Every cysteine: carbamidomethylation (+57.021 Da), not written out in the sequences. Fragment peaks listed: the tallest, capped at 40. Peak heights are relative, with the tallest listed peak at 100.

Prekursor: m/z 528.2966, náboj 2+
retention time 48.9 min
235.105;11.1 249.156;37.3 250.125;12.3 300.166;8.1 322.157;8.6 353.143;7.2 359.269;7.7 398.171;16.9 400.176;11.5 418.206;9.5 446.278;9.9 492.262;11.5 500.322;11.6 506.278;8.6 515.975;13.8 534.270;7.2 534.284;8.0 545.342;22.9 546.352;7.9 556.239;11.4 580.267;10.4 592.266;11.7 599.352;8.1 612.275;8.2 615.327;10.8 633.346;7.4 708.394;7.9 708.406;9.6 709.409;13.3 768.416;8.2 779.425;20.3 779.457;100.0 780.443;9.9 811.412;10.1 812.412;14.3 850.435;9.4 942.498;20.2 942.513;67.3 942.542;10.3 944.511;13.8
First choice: LYAYWIVK
Estimated confidence: 0.99
Mods: none; Elemental formula: C55H78N10O11; Mass error: -6.2 ppm; Explained intensity: 44%; Bonds covered: 5 of 7; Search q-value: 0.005; Source protein: GDP-mannose 4,6-dehydratase (gmd, A0ABY6HZN3); Position in protein: 165-172; Precursor neutral mass: 1054.579 Da
Peaks accounted for:
* 249.156 = a2
* 359.269 = y3
* 398.171 = int(YAY)
* 534.270 = int(AYWI)
* 545.342 = y4
* 708.406 = y5
* 779.457 = y6
* 942.513 = y7

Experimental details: Species: Candidatus Lokiarchaeum ossiferum. Conditions of this sample: material: formaldehyde-crosslinked cell lysate; treatment: IgG beads (control); extract: immunoprecipitation, on-bead digest. Protein cleavage by trypsin. The instrument was timsTOF HT.